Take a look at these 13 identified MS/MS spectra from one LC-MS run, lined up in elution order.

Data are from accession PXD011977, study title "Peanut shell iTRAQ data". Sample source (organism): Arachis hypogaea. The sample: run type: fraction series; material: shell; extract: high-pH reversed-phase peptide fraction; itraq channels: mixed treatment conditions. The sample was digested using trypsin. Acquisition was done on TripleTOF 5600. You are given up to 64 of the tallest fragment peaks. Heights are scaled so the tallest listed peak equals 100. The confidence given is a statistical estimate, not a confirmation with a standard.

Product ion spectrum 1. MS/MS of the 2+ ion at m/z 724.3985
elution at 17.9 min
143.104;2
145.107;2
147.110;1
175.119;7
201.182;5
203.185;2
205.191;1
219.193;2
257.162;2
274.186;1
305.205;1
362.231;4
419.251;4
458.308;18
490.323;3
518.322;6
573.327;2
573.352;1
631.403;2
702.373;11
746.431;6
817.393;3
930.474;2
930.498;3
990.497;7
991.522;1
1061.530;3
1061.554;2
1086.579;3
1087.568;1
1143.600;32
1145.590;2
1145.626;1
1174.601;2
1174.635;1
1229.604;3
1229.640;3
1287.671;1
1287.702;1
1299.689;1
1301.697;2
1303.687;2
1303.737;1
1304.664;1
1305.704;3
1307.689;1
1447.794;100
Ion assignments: y1 = 175.119 | y2-NH3 = 257.162 | y2 = 274.186 | b1 = 362.231 | b2 = 419.251 | y4 = 458.308 | a3 = 490.323 | b3 = 518.322 | y5 = 573.327 | b4 = 631.403 | y6 = 702.373 | b5 = 746.431 | y7 = 817.393 | y8 = 930.498 | b7 = 990.497 | b8 = 1061.530 | y10 = 1086.579 | b9 = 1174.635 | prec = 1447.794
Candidates: {"(itraq8)-GGVIDEDALVR": "99%"}
Modified residues: an iTRAQ 8-plex tag on the N-terminus
Elemental formula: C55[13C]7H106N17[15N]O21
Precursor error: -11.1 ppm

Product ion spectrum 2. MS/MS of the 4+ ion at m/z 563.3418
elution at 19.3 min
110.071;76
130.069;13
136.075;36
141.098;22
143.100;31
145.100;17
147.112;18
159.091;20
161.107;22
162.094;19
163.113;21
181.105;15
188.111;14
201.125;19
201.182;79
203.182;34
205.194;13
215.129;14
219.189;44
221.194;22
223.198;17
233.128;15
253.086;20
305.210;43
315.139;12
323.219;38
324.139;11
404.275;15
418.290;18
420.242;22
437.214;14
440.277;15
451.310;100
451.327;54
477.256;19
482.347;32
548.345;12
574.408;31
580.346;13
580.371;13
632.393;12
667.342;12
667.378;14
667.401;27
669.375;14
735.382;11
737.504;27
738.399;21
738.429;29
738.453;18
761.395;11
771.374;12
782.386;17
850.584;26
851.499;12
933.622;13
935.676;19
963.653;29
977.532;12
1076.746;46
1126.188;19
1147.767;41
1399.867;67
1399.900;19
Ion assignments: immonium H = 110.071 | cleaved tag = 305.210 | internal-LAHD = 437.214 | y1 = 451.310 | b3++ = 482.347 | b5++ = 574.408 | y2 = 580.371 | y3 = 667.401 | b1 = 737.504 | y4 = 738.429 | b2 = 850.584 | y5 = 851.499 | a3 = 935.676 | b4 = 1076.746 | b7 = 1399.900
Candidates: {"(itraq8)-K(itraq8)LLLAHDIASEK(itraq8)": "99%"}
Modified residues: an iTRAQ 8-plex tag on the N-terminus, an iTRAQ 8-plex tag on K1 and an iTRAQ 8-plex tag on K12
Elemental formula: C81[13C]21H176N25[15N]3O27
Precursor error: -21.9 ppm

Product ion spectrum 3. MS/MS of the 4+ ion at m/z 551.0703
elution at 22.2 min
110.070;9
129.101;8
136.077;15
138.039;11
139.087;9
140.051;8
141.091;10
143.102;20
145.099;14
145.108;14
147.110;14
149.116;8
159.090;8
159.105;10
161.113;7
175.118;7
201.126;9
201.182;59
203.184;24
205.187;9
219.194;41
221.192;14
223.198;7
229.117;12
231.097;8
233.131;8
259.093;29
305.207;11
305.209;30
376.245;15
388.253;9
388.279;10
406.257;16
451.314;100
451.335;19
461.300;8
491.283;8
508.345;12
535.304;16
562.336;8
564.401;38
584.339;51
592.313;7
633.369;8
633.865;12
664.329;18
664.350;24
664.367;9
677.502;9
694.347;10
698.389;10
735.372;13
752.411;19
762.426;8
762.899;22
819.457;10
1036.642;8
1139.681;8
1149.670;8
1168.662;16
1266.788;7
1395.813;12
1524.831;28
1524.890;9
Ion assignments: cleaved tag = 305.209 | b1 = 406.257 | y1 = 451.314 | b2 = 535.304 | y2 = 564.401 | b5++ = 584.339 | b6++ = 633.865 | b3 = 664.350 | b7++ = 698.389 | b4 = 735.372 | internal-EEAK(itraq8) = 762.426 | b9++ = 819.457 | b5-H2O = 1149.670 | b7 = 1395.813 | b8 = 1524.831
Candidates: {"(itraq8)-TEEAK(itraq8)VEELIK(itraq8)": "99%"}
Modified residues: an iTRAQ 8-plex tag on the N-terminus, an iTRAQ 8-plex tag on K5 and an iTRAQ 8-plex tag on K11
Elemental formula: C77[13C]21H169N22[15N]3O30
Precursor error: -25.5 ppm
From protein: CCT-theta (Ahy_A10g046958, A0A445B155)

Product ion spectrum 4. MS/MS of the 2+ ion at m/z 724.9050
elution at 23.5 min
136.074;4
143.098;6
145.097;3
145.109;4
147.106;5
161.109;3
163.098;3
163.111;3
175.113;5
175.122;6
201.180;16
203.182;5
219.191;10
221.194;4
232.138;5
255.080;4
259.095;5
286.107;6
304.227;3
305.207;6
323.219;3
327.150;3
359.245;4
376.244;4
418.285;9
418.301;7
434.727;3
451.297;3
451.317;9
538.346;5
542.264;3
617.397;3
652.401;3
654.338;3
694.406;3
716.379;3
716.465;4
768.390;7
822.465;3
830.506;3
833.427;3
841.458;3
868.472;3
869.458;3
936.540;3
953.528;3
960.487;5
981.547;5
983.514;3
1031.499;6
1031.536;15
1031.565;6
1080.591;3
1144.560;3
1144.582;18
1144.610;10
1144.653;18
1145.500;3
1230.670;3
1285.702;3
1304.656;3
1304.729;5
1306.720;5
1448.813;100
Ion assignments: y1 = 175.122 | y3 = 359.245 | b1 = 418.301 | b3 = 617.397 | b4 = 716.465 | b5 = 830.506 | y8 = 960.487 | y9 = 1031.536
Candidates: {"(itraq8)-LAQVNMELAR": "90%"}
Modified residues: an iTRAQ 8-plex tag on the N-terminus
Elemental formula: C55[13C]7H109N18[15N]O18S
Precursor error: -11.7 ppm

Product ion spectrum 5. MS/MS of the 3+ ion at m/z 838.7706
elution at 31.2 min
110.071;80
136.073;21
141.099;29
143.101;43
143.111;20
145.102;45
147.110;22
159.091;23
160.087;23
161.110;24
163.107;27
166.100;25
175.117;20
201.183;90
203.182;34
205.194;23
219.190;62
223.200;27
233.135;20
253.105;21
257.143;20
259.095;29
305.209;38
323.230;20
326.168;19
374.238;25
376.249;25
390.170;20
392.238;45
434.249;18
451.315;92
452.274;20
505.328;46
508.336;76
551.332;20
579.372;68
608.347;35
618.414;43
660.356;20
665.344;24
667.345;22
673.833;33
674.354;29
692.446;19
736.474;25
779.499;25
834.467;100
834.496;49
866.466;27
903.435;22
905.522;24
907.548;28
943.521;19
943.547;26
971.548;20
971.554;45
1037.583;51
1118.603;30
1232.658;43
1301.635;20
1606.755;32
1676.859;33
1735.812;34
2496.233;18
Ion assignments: immonium H = 110.071 | cleaved tag = 305.209 | b1 = 392.238 | y1 = 451.315 | b2 = 505.328 | y2 = 508.336 | y3 = 579.372 | b3 = 618.414 | b9-NH3++ = 665.344 | y5 = 779.499 | b5 = 834.496 | b13-NH3++ = 903.435 | a6 = 943.547 | b6 = 971.548 | y7 = 1037.583 | b7 = 1118.603 | b8 = 1232.658 | b11 = 1606.755 | b12 = 1735.812
Candidates: {"(itraq8)-SLLTDHFNNMEESLAGK(itraq8)": "99%"}
Modified residues: an iTRAQ 8-plex tag on the N-terminus and an iTRAQ 8-plex tag on K17
Elemental formula: C95[13C]14H176N28[15N]2O35S
Precursor error: -5.8 ppm
From protein: Allene oxide synthase (Ahy_A03g016596, A0A445E3T0)

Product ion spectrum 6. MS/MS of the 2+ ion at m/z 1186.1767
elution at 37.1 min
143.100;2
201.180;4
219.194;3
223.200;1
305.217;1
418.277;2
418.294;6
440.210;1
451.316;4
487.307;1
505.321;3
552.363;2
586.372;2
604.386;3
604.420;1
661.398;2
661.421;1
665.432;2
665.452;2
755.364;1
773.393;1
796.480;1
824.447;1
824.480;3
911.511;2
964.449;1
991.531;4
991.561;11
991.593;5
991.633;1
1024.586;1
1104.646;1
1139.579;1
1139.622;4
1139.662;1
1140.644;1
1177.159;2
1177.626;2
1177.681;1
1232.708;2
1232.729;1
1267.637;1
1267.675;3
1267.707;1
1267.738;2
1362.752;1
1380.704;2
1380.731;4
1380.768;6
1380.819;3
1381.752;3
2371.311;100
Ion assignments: b1 = 418.294 | internal-IPND = 440.210 | y1 = 451.316 | b2-H2O = 487.307 | b2 = 505.321 | y2 = 552.363 | b3-H2O = 586.372 | b3 = 604.386 | b4 = 661.421 | y3 = 665.452 | a5 = 796.480 | b5 = 824.480 | b6 = 911.511 | y6 = 991.561 | b7 = 1024.586 | y7 = 1104.646 | b8 = 1139.622 | prec-H2O++ = 1177.159 | y8 = 1232.708 | b9 = 1267.675 | b10-H2O = 1362.752 | b10 = 1380.768 | prec = 2371.311
Candidates: {"(itraq8)-LSVGYSLDQIPNDITK(itraq8)": "99%"}
Modified residues: an iTRAQ 8-plex tag on the N-terminus and an iTRAQ 8-plex tag on K16
Elemental formula: C92[13C]14H175N25[15N]2O33
Precursor error: +5.6 ppm

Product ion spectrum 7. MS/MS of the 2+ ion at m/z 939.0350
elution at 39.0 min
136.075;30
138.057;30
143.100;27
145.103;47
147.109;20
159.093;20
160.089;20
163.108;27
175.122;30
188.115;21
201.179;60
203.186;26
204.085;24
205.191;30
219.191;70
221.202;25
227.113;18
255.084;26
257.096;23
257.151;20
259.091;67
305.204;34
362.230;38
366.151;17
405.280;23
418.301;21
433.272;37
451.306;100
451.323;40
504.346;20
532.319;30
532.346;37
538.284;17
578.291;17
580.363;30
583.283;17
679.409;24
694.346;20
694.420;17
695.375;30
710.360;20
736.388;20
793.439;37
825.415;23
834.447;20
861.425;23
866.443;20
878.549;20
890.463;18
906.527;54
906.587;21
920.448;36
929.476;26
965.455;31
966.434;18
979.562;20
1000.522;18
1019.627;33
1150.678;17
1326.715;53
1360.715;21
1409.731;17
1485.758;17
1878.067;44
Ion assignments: immonium Y = 136.075 | b1 = 362.230 | a2 = 405.280 | b2 = 433.272 | y1 = 451.323 | a3 = 504.346 | b3 = 532.346 | y2 = 580.363 | b4 = 679.409 | y3 = 695.375 | b5 = 793.439 | b6 = 906.527 | b7 = 1019.627 | b10-NH3 = 1409.731
Candidates: {"(itraq8)-GAVFNLIYDEK(itraq8)": "99%"}
Modified residues: an iTRAQ 8-plex tag on the N-terminus and an iTRAQ 8-plex tag on K11
Elemental formula: C73[13C]14H137N19[15N]2O24
Precursor error: -0.1 ppm

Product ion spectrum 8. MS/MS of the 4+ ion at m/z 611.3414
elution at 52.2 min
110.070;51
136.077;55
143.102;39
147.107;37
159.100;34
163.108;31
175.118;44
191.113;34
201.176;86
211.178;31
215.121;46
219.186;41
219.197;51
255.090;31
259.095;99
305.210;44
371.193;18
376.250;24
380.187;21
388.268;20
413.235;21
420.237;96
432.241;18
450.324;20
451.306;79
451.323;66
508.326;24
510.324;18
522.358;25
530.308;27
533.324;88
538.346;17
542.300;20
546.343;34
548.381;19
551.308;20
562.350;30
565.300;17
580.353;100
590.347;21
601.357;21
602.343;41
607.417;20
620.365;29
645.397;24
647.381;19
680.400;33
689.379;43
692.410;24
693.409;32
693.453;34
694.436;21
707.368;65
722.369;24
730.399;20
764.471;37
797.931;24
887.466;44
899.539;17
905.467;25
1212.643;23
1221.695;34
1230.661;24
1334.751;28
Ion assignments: b1 = 420.237 | y1 = 451.323 | b2 = 533.324 | y2-H2O = 562.350 | y2 = 580.353 | b3-H2O = 602.343 | b3 = 620.365 | b4-H2O = 689.379 | y3 = 693.453 | y4 = 764.471 | b6-H2O = 887.466 | prec++ = 1221.695 | b9-H2O = 1230.661
Candidates: {"(itraq8)-DLSSPTLTEVAIFAIEK(itraq8)": "90%"}
Modified residues: an iTRAQ 8-plex tag on the N-terminus and an iTRAQ 8-plex tag on K17
Elemental formula: C97[13C]14H184N24[15N]2O34
Precursor error: -21.0 ppm
From protein: Cystatin domain-containing protein (Ahy_B01g051627, A0A445AMF4)

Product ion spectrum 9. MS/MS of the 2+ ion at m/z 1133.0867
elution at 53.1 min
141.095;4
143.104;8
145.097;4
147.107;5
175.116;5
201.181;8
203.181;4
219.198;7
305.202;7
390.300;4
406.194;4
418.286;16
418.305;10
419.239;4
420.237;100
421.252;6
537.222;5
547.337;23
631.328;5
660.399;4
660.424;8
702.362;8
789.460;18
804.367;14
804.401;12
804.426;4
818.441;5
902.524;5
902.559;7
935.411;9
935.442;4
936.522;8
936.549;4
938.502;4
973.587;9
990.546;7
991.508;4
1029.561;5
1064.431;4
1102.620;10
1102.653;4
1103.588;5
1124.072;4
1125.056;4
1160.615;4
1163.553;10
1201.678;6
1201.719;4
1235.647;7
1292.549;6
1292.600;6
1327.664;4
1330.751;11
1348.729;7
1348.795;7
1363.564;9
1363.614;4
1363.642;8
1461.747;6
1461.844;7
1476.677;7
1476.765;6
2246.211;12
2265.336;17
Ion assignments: y1 = 175.116 | a1 = 390.300 | y3 = 406.194 | b1 = 418.305 | y4 = 537.222 | b2 = 547.337 | b3 = 660.424 | b4 = 789.460 | y7 = 804.401 | b5 = 902.559 | y8 = 935.411 | b6 = 973.587 | b7 = 1102.620 | prec-H2O++ = 1124.072 | y10 = 1163.553 | b8 = 1201.678 | y11 = 1292.600 | b9 = 1330.751 | y12 = 1363.614 | y13 = 1476.677
Candidates: {"(itraq8)-LEIELAEVEMPGLMAC(cam)R": "99%"}
Modified residues: an iTRAQ 8-plex tag on the N-terminus and carbamidomethylation on C16
Elemental formula: C90[13C]7H165N24[15N]O30S3
Precursor error: +3.0 ppm
From protein: Adenosylhomocysteinase (Ahy_B03g061767, A0A444ZRU7)

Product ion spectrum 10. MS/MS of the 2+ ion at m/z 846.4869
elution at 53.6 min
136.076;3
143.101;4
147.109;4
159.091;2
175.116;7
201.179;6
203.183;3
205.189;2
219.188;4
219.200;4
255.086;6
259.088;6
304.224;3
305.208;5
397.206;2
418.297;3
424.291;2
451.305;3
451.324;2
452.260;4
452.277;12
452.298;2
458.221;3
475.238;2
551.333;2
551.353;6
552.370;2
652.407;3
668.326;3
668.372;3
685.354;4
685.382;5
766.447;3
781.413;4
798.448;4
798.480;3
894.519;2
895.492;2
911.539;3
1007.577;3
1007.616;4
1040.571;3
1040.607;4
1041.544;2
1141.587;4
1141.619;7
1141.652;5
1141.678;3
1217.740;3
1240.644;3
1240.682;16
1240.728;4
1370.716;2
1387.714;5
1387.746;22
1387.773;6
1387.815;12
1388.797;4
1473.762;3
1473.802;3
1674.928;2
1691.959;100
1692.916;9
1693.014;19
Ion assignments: immonium W = 159.091 | y1 = 175.116 | cleaved tag = 305.208 | a1 = 424.291 | b1 = 452.277 | y3-NH3 = 458.221 | y3 = 475.238 | b2 = 551.353 | b3 = 652.407 | y5 = 685.382 | y6 = 798.448 | b5 = 894.519 | y7 = 911.539 | b6 = 1007.616 | y8 = 1040.571 | y9 = 1141.652 | b8 = 1217.740 | y10 = 1240.682 | prec = 1691.959
Candidates: {"(itraq8)-FVTEILPIWNR": "99%"}
Modified residues: an iTRAQ 8-plex tag on the N-terminus
Elemental formula: C74[13C]7H126N19[15N]O19
Precursor error: -7.1 ppm

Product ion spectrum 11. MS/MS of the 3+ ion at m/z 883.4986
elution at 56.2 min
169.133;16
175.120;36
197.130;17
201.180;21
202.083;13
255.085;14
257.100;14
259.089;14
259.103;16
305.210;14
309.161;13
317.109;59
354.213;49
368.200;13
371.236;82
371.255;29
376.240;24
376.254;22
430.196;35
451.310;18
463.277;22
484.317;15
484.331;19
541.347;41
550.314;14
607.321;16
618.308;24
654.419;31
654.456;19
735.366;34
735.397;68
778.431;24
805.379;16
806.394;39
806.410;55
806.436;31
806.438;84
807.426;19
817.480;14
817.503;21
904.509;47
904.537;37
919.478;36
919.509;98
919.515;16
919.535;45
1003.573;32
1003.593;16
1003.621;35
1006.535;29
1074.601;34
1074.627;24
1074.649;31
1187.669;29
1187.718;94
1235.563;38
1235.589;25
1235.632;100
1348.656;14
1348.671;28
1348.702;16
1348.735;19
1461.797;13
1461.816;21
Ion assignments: y1 = 175.120 | internal-SGG = 202.083 | internal-SGGD = 317.109 | y3-NH3 = 354.213 | y3 = 371.236 | b1 = 376.254 | b2 = 463.277 | y4 = 484.331 | y5 = 541.347 | b3 = 550.314 | y6 = 654.419 | b5 = 735.397 | b6 = 806.436 | y7 = 817.503 | y8 = 904.537 | b7 = 919.515 | y9 = 1003.593 | b8 = 1006.535 | y10 = 1074.627 | y11 = 1187.718 | b11 = 1235.632 | b12 = 1348.702 | b13 = 1461.797
Candidates: {"(itraq8)-ASSGQAISGGDLIIAVSYLGIPVR": "99%"}
Modified residues: an iTRAQ 8-plex tag on the N-terminus
Elemental formula: C111[13C]7H198N31[15N]O36
Precursor error: -4.2 ppm
From protein: MD-2-related lipid-recognition domain-containing protein (Ahy_A03g015757, A0A445E1E3)

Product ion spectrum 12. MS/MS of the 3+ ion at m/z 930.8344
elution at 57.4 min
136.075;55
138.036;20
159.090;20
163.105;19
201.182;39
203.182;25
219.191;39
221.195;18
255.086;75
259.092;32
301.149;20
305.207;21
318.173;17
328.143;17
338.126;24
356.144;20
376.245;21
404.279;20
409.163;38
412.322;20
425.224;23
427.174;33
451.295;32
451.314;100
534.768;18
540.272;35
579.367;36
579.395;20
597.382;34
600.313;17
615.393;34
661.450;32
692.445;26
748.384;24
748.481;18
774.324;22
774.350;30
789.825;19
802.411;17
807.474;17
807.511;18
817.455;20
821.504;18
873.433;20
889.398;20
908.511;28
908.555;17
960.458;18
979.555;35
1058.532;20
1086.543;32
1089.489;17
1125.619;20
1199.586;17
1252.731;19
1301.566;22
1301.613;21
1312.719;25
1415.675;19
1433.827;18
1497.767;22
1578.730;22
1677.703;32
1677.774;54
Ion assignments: y1 = 451.314 | y2 = 579.367 | y3 = 692.445 | y4 = 821.504 | y6 = 979.555 | b7 = 1086.543 | b9 = 1312.719
Candidates: {"(itraq8)-LSGM(ox)ETFLIDAEALASELQK(itraq8)": "90%"}
Modified residues: an iTRAQ 8-plex tag on the N-terminus, oxidation on M4 and an iTRAQ 8-plex tag on K20
Elemental formula: C109[13C]14H204N28[15N]2O40S
Precursor error: -6.0 ppm
From protein: SUI1 domain-containing protein (Ahy_A08g040719, A0A445C052)

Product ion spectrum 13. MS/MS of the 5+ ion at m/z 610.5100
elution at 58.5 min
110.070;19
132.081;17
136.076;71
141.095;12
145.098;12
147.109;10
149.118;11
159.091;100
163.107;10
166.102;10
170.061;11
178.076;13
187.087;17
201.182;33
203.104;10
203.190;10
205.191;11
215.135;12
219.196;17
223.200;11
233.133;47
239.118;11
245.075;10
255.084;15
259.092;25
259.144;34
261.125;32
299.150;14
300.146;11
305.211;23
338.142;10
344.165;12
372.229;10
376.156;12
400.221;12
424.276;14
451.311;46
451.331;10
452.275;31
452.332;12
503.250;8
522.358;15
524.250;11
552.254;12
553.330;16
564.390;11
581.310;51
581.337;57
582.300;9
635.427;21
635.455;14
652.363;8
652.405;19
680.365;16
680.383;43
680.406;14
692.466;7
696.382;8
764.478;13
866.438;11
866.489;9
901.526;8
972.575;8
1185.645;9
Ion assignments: immonium H = 110.070 | immonium Y = 136.076 | immonium W = 159.091 | cleaved tag = 305.211 | internal-AHE = 338.142 | a1 = 424.276 | y1 = 451.311 | b1 = 452.275 | y2 = 522.358 | a2 = 553.330 | b2 = 581.310 | y3 = 635.427 | a3 = 652.405 | b3 = 680.383 | y4 = 764.478 | y19+++ = 866.438 | y5 = 901.526 | y6 = 972.575
Candidates: {"(itraq8)-FEVWPYLETYTEDVAHELAK(itraq8)": "90%"}
Modified residues: an iTRAQ 8-plex tag on the N-terminus and an iTRAQ 8-plex tag on K20
Elemental formula: C129[13C]14H210N30[15N]2O41
Precursor error: -19.8 ppm